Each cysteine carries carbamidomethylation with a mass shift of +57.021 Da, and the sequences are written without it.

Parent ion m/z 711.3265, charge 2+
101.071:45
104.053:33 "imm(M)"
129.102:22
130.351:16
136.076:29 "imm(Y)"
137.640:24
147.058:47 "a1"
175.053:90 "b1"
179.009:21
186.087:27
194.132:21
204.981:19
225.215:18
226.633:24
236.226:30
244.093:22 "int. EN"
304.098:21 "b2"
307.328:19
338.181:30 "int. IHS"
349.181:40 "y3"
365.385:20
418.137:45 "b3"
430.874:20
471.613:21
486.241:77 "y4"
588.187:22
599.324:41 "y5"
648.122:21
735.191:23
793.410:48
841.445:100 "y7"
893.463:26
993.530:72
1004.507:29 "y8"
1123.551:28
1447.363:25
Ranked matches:
1) [Carbamyl]-MENYELIHSSR: 0.90
Modifications: carbamylation on the N-terminus
Calculated monoisotopic mass: 1420.6405 Da
Matched intensity: 50%
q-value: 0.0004
Source protein: Nischarin (Nisch, Q4G017)
Organism: Rattus norvegicus
Measured neutral mass: 1420.638 Da
Residues the ladder does not order: E5-L6, S9-R11

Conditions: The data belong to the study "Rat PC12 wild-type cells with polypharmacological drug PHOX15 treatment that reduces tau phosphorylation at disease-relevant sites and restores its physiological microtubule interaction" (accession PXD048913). Sample origin: Rattus norvegicus. Digested with trypsin. Spectrometer: Q Exactive.